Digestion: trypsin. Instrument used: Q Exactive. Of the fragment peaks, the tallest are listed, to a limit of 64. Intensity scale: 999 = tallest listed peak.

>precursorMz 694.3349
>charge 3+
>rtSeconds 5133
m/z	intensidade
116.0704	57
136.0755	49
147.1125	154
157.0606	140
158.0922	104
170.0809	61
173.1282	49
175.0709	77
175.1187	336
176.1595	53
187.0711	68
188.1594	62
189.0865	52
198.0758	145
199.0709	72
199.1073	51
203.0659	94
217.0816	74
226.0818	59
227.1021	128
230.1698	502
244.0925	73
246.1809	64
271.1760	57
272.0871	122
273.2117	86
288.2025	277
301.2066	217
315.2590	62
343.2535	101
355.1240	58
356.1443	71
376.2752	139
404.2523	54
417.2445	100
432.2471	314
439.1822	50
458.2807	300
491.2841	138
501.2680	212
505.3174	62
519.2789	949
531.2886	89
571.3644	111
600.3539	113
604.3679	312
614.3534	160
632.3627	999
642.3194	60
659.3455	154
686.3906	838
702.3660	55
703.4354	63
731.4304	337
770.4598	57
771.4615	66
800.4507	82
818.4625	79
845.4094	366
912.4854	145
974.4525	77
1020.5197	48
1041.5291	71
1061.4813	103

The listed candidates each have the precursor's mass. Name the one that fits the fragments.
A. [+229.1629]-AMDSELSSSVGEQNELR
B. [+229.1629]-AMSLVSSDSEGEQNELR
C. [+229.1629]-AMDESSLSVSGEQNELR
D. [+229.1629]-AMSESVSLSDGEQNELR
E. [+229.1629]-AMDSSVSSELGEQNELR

Chosen: B ([+229.1629]-AMSLVSSDSEGEQNELR).

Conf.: probable
Fragment ions: int SS-H2O (157.0606), y1-NH3 (158.0922), int SS (175.0709), y1 (175.1187), int EG (187.0711), int SE-CO (189.0865), int SE-H2O (199.0709), int SD (203.0659), int SE (217.0816), int NE-H2O (226.0818), intact tag (230.1698), int NE (244.0925), y2-NH3 (271.1760), a1 (273.2117), y2 (288.2025), b1 (301.2066), a2 (404.2523), y3 (417.2445), b2 (432.2471), a3 (491.2841), b3-H2O (501.2680), b3 (519.2789), y4 (531.2886), a4 (604.3679), b4-H2O (614.3534), b4 (632.3627), y5-NH3 (642.3194), y5 (659.3455), a5 (703.4354), b5 (731.4304), b6-H2O (800.4507), b6 (818.4625), y7 (845.4094), y8 (974.4525), b8 (1020.5197), y9 (1061.4813)